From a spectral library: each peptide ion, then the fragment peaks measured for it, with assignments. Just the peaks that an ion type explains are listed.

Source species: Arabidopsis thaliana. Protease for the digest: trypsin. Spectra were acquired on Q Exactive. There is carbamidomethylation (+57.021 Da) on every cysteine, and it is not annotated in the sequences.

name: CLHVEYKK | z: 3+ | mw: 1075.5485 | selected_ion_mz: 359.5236
84.045 120 imm(E-H2O)
84.081 688 imm(K-NH3)
86.097 622 imm(L/I)
101.108 34 imm(K)
102.055 163 imm(E)
110.072 445 imm(H)
129.102 999 y1-H2O+
130.086 334 y1-NH3+
133.043 85 a1+
136.076 266 imm(Y)
147.113 491 y1+
209.140 78 internal-HV-CO
219.640 141 y3++
237.135 61 internal-HV
246.127 140 a2+
251.150 110 internal-LH
275.207 90 y2+
292.166 93 internal-YK
353.847 260 precursor-NH3+++
393.219 80 y6-H2O++
402.225 180 y6++
411.180 146 b3+
438.271 85 y3+
492.241 38 b4-H2O+
510.247 33 b4+
549.305 66 y4-H2O+
567.311 75 y4+
666.379 69 y5+
Estimated confidence: high, 99%

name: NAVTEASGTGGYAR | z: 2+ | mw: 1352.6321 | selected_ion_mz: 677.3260
136.075 164 imm(Y)
158.093 528 a2+
175.119 192 y1+
186.087 775 b2+
231.098 149 internal-TE
285.155 634 b3+
681.329 309 y7+
768.357 507 y8+
821.392 161 y9-H2O+
839.408 666 y9+
968.431 397 y10+
1069.492 999 y11+
1168.543 230 y12+
Estimated confidence: high, 99%